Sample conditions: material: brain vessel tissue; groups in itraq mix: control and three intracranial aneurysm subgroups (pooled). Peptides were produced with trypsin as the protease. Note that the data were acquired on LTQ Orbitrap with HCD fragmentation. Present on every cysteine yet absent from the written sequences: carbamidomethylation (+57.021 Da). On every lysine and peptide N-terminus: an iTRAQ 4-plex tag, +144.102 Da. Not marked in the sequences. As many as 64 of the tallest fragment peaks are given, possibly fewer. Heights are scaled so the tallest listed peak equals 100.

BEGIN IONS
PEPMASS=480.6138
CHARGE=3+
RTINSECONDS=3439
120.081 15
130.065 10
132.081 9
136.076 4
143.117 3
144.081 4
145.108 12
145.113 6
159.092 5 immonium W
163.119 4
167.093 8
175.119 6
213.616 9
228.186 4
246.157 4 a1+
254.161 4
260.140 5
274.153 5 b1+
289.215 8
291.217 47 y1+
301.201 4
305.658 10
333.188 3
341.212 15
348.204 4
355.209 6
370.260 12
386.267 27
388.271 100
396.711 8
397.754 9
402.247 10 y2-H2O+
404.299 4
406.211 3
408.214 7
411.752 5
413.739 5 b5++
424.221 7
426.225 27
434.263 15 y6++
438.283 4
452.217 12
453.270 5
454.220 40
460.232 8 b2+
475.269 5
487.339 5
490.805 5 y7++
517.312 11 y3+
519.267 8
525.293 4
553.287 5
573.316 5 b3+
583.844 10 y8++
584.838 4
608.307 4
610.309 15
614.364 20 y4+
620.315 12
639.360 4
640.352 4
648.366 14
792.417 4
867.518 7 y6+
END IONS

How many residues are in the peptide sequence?
Number of residues: 9.

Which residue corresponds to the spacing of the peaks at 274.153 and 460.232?
The gap equals 186.079 and corresponds to tryptophan (W), which has a residue mass of 186.079.

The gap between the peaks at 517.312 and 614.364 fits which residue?
Here the gap is 97.052, a match for proline (P) with its residue mass of 97.053.

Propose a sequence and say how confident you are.
EWIPRPPEK
ID confidence: confident
Competing matches: none

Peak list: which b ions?
b1, b2, b3 and b5.

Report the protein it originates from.
Platelet-activating factor acetylhydrolase IB subunit beta (PAFAH1B1, P43034), residues 93 to 101.